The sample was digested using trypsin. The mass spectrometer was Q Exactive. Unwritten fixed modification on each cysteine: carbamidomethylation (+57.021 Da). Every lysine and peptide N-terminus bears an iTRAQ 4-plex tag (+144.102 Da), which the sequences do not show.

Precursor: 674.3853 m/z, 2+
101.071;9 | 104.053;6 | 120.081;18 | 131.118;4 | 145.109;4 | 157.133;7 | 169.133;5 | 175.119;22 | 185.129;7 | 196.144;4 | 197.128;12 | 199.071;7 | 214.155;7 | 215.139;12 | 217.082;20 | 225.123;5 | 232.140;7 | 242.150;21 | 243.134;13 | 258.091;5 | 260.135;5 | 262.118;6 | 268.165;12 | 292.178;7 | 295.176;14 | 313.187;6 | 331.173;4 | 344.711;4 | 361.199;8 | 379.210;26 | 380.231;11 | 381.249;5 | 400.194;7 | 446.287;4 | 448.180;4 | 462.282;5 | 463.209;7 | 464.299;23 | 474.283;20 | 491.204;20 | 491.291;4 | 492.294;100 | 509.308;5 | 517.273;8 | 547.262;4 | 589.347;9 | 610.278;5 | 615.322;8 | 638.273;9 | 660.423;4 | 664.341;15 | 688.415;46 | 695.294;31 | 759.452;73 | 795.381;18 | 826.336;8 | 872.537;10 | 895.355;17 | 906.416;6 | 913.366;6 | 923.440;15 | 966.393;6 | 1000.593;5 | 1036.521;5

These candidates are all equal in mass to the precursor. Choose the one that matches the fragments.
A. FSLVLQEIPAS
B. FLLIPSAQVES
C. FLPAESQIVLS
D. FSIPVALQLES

Option D. Matched ions (b and y): 3 for A, 1 for B, 1 for C and 8 for D.

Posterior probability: 99%
Peaks accounted for:
b1	292.18
b2	379.21
b3	492.29
b4	589.35
b5	688.42
b6	759.45
b7	872.54
b8	1000.59
y2-H2O	217.08
b2-H2O	361.20
b3-H2O	474.28
a3	464.30
a5	660.42
int AL-CO	157.13
int PV-CO	169.13
int AL	185.13
int PV	197.13
int LQ-CO	214.16
int LE-CO	215.14
int LE-H2O	225.12
int LQ	242.15
int LE	243.13
int PVA	268.17
int ALQ	313.19
int IPVA	381.25
int PVALQ	509.31
Q immonium	101.07
F immonium	120.08
whole tag	145.11